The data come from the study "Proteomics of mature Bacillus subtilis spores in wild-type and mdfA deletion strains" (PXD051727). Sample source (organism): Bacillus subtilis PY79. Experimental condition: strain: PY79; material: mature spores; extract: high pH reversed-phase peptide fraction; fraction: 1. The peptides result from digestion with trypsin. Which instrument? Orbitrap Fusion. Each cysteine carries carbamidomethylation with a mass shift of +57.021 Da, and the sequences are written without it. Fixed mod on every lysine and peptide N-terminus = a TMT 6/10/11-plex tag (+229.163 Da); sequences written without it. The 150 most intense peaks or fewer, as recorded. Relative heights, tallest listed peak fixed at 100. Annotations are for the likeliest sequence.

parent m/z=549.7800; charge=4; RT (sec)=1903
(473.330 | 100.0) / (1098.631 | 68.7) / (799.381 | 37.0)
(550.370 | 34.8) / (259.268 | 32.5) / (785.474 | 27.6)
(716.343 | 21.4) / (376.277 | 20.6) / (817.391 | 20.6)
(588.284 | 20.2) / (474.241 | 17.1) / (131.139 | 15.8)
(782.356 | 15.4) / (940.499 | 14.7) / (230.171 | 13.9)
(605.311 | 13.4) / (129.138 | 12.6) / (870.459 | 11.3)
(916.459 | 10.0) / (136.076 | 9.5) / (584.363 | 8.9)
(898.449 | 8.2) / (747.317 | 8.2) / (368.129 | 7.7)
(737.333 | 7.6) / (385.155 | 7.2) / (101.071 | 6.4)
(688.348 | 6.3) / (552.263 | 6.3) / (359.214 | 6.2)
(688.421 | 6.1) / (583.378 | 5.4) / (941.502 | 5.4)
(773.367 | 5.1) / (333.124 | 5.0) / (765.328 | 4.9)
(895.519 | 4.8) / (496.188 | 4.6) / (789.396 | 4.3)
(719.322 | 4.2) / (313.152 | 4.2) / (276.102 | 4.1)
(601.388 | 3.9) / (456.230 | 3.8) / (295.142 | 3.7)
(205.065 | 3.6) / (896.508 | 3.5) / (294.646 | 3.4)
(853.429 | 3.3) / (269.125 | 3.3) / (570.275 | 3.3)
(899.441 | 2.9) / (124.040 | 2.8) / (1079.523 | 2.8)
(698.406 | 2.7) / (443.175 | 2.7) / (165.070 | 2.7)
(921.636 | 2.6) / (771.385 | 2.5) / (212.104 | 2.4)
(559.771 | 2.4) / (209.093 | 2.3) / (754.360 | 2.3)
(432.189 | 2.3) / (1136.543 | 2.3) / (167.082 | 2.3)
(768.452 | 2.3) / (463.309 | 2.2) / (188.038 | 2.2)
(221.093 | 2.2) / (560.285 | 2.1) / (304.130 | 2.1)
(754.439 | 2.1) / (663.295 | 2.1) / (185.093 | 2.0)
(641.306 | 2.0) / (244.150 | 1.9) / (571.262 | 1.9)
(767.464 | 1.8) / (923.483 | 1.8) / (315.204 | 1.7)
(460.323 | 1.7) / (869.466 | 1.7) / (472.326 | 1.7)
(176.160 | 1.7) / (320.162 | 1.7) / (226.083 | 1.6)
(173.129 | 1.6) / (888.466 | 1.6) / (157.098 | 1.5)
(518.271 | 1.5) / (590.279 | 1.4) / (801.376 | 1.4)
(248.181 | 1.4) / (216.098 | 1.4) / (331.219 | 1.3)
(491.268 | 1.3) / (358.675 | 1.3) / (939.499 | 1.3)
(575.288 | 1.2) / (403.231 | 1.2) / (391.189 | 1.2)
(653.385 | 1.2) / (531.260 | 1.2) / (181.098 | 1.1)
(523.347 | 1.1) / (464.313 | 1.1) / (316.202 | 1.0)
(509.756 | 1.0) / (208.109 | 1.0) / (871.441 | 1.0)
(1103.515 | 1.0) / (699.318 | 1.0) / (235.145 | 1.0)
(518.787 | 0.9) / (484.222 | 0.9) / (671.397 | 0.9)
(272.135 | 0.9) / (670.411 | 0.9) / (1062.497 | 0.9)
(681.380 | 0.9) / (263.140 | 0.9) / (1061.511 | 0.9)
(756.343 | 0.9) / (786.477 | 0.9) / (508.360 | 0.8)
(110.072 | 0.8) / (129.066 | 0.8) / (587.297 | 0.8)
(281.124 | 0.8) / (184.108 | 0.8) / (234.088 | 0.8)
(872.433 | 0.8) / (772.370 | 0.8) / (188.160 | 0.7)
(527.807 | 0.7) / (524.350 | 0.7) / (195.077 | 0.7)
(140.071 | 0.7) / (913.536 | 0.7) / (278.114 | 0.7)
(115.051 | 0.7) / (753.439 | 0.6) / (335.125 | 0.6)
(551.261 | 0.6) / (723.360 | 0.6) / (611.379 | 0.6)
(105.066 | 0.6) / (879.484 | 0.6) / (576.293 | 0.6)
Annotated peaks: [(376.277, "y1"), (473.330, "y2"), (601.388, "y3"), (688.421, "y4"), (785.474, "y5"), (913.536, "y6"), (359.214, "b1"), (474.241, "b2"), (588.284, "b3"), (716.343, "b4"), (817.391, "b5"), (916.459, "b6"), (1079.523, "b7"), (1136.543, "b8"), (583.378, "y3-H2O"), (584.363, "y3-NH3"), (670.411, "y4-H2O"), (671.397, "y4-NH3"), (767.464, "y5-H2O"), (768.452, "y5-NH3"), (895.519, "y6-H2O"), (896.508, "y6-NH3"), (853.429, "y13-NH3(2+)"), (456.230, "b2-H2O"), (570.275, "b3-H2O"), (571.262, "b3-NH3"), (699.318, "b4-NH3"), (799.381, "b5-H2O"), (898.449, "b6-H2O"), (899.441, "b6-NH3"), (1061.511, "b7-H2O"), (1062.497, "b7-NH3"), (331.219, "a1"), (560.285, "a3"), (688.348, "a4"), (789.396, "a5"), (888.466, "a6"), (157.098, "PS-CO internal"), (167.082, "PS-H2O internal"), (185.093, "PS internal"), (205.065, "GM(ox) internal"), (216.098, "SQ internal"), (221.093, "YG internal"), (235.145, "VY-CO internal"), (263.140, "VY internal"), (276.102, "M(ox)Q internal"), (295.142, "QPS-H2O internal"), (313.152, "QPS internal"), (320.162, "VYG internal"), (333.124, "GM(ox)Q internal"), (368.129, "YGM(ox) internal"), (496.188, "YGM(ox)Q internal"), (101.071, "imm(Q)"), (136.076, "imm(Y)"), (230.171, "tag ion"), (129.138, "tag reporter"), (131.139, "tag reporter"), (786.477, "y5 13C")]
Best match: EDNQTVYGM(ox)QPSQPK (confidence 99%)
Modified residues: oxidation on M9; Molecular formula: C88[13C]8H152N22[15N]2O32S; Monoisotopic mass: 2195.0934 Da; Precursor error: -1.2 ppm; Intensity explained: 58%; Bonds covered: 14 of 14; Protein: Spore coat protein F-like protein YhcQ (yhcQ, P54601); Protein positions: 97-111; Species: Bacillus subtilis; Observed mass: 2195.091 Da; Stretches of unproven order: none